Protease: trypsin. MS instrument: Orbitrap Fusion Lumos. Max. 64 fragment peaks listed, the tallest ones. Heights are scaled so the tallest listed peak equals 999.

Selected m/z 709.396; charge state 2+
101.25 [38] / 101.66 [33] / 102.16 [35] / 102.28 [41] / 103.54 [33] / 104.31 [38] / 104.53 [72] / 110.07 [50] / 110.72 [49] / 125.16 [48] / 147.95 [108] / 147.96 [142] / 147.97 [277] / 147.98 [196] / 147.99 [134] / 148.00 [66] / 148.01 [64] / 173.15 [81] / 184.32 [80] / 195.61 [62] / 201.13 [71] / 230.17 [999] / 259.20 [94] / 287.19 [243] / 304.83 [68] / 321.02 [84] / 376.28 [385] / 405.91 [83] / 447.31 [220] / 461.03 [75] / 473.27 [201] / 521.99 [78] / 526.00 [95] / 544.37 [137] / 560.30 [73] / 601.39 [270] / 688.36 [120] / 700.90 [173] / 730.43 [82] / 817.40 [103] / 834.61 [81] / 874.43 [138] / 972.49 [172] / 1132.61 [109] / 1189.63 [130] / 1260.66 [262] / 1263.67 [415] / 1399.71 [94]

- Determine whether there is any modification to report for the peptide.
  Yes, this peptide carries a TMT 6/10/11-plex tag on the N-terminus and a TMT 6/10/11-plex tag on K9.

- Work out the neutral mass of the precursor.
  First m/z − 1.00728, then × 2: 1416.777 Da.

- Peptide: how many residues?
  9 amino acid residues.

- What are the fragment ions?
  [(230.17, "tag ion"), (259.20, "a1"), (287.19, "b1"), (376.28, "y1"), (447.31, "y2"), (473.27, "b2"), (544.37, "y3"), (560.30, "b3"), (601.39, "y4"), (688.36, "b4"), (730.43, "y5"), (817.40, "b5"), (874.43, "b6")]

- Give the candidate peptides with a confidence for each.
  (tmt)-GWSQEGPAK(tmt)
Est. probability: 99%
Could also be: -

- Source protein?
  Tankyrase 1 binding protein 1 (TNKS1BP1, A0A8P0NAH8), residues 220 to 228 (not unique: other genes encoding it, 2).

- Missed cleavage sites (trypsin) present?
  No.

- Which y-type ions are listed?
  y1, y2, y3, y4 and y5.